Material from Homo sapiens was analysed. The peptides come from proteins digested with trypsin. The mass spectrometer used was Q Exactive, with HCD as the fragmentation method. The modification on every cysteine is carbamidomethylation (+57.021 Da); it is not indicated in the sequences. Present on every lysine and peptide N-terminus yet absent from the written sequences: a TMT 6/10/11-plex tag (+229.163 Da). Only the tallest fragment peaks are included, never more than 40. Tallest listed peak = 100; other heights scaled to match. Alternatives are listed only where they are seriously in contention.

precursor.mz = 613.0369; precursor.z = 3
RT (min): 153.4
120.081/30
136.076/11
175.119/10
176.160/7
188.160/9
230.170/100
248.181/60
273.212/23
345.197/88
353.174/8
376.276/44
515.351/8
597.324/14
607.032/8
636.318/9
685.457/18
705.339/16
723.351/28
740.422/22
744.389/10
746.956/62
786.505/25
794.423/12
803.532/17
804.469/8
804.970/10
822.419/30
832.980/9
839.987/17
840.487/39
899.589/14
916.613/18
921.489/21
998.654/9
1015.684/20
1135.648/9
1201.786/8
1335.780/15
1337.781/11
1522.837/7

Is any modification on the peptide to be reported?
None.

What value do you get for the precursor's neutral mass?
Neutral mass: 1836.089 Da; formula: (m/z − 1.00728) × 3.

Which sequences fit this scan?
DGSFSVVITGLRK (99%)

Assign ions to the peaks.
| m/z | ion |
|---|---|
| 120.081 | immonium F |
| 230.170 | cleaved tag |
| 345.197 | b1+ |
| 376.276 | y1+ |
| 515.351 | y2-NH3+ |
| 607.032 | prec-H2O+++ |
| 636.318 | b4+ |
| 685.457 | y4-NH3+ |
| 705.339 | b5-H2O+ |
| 723.351 | b5+ |
| 746.956 | y12++ |
| 786.505 | y5-NH3+ |
| 794.423 | a6+ |
| 803.532 | y5+ |
| 822.419 | b6+ |
| 899.589 | y6-NH3+ |
| 916.613 | y6+ |
| 921.489 | b7+ |
| 998.654 | y7-NH3+ |
| 1015.684 | y7+ |
| 1201.786 | y9+ |

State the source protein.
Polymeric immunoglobulin receptor (PIGR, P01833), residues 305 to 317.

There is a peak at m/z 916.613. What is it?
You are looking at y6+ at m/z 916.613, which corresponds to the last 6 residues (ITGLRK), charge 1+.

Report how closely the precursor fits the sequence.
The theoretical m/z is 613.0364, which gives an error of +0.8 ppm.